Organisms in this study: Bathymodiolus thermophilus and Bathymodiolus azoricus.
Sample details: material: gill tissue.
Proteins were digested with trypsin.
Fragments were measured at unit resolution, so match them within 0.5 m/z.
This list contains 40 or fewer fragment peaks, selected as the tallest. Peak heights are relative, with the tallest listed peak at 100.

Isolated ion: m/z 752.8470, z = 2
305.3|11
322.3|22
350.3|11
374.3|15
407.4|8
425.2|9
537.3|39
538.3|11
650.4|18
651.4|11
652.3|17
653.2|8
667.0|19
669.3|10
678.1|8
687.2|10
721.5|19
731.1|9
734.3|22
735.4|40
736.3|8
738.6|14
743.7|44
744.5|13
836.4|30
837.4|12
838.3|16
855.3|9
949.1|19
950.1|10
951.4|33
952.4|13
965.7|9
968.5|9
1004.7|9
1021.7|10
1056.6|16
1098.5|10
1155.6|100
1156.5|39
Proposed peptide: WYGFDDALYAGAR (99%)
Bonds covered: 8 of 12
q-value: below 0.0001
Precursor neutral mass: 1503.679 Da
Peak annotations:
- y(11), 1155.6
- prec-18^2+, 743.7
- y(5), 537.3
- y(11) isotope, 1156.5
- y(9), 951.4
- y(8), 836.4
- a(2), 322.3
- y(7), 721.5
- y(6), 650.4
- y(4), 374.3
- y(9) isotope, 952.4
- y(8) isotope, 837.4
- b(2), 350.3
- y(5) isotope, 538.3
- b(5), 669.3
- y(10), 1098.5
- b(8), 968.5
- b(7), 855.3